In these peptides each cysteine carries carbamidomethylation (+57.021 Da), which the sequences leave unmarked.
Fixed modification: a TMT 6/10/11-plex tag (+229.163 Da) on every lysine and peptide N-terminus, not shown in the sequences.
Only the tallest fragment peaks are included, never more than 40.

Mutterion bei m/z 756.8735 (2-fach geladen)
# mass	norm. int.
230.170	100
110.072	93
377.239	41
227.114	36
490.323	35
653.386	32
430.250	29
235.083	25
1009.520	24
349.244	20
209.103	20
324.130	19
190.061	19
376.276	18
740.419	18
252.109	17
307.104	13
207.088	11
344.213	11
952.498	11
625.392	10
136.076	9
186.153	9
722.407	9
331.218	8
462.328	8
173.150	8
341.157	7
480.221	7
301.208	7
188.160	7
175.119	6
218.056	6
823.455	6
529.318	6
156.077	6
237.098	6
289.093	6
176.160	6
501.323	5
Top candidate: FLYSM(+15.99)EGVNHA (0.99)
Mods: oxidation on M5; Monoisotopic mass: 1511.7282 Da; Precursor error: +2.8 ppm; Explained intensity: 71%; Bonds covered: 6 of 10; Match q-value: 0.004; Protein match: Ribulose bisphosphate carboxylase large chain (rbcL, Q4G3F4); Taxon: Emiliania huxleyi; Measured neutral mass: 1511.732 Da; Termini: one end was not made by the enzyme; Order not shown by the fragments: M5-V8, H10-A11
Matched peaks: imm. H at 110.072; imm. Y at 136.076; y2-H2O at 209.103; y2 at 227.114; intact tag at 230.170; int NH at 252.109; y3-NH3 at 324.130; y3 at 341.157; a1 at 349.244; b1 at 377.239; a2 at 462.328; y5-NH3 at 480.221; b2 at 490.323; a3 at 625.392; b3 at 653.386; b4-H2O at 722.407; b4 at 740.419; b5-CH4SO at 823.455; b6-CH4SO at 952.498; b7-CH4SO at 1009.520

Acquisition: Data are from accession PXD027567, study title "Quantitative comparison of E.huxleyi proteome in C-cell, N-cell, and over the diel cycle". Sample organism: Emiliania huxleyi. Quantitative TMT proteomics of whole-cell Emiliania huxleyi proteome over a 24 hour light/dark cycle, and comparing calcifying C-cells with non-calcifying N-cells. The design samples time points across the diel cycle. The digesting enzyme was trypsin. The mass spectrometer used was Q Exactive HF, with HCD as the fragmentation method.